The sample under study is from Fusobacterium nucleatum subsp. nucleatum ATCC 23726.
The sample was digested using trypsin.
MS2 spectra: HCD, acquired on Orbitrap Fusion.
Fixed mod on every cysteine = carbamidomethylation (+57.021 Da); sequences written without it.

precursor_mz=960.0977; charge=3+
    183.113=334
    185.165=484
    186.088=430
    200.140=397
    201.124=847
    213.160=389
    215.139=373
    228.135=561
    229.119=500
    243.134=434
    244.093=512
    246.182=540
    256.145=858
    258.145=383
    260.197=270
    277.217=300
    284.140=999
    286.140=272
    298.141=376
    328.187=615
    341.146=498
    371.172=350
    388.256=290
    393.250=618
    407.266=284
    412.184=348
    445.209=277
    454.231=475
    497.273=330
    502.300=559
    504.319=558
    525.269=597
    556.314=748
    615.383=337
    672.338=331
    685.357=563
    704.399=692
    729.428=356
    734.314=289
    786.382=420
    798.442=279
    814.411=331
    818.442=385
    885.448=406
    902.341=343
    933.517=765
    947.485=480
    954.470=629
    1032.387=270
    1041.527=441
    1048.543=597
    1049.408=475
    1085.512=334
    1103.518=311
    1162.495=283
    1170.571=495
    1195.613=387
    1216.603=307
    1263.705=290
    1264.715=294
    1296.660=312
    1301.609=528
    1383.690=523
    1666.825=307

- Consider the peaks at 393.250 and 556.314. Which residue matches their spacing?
  For a gap of 163.064, the match is tyrosine (Y), with residue mass 163.063.

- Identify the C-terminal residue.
  K = lysine.

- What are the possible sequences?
  EVANEEDDFLVANMMEDQIEYFVK, probability 0.99

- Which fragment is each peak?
  246.182 = y2 | 393.250 = y3 | 556.314 = y4 | 685.357 = y5 | 798.442 = y6 | 1041.527 = y8 | 1170.571 = y9 | 1301.609 = y10 | 229.119 = b2 | 902.341 = b8 | 1049.408 = b9 | 1162.495 = b10 | 1032.387 = b9-NH3 | 201.124 = a2

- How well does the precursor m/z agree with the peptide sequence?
  m/z (calc) = 960.0981; error = -0.4 ppm.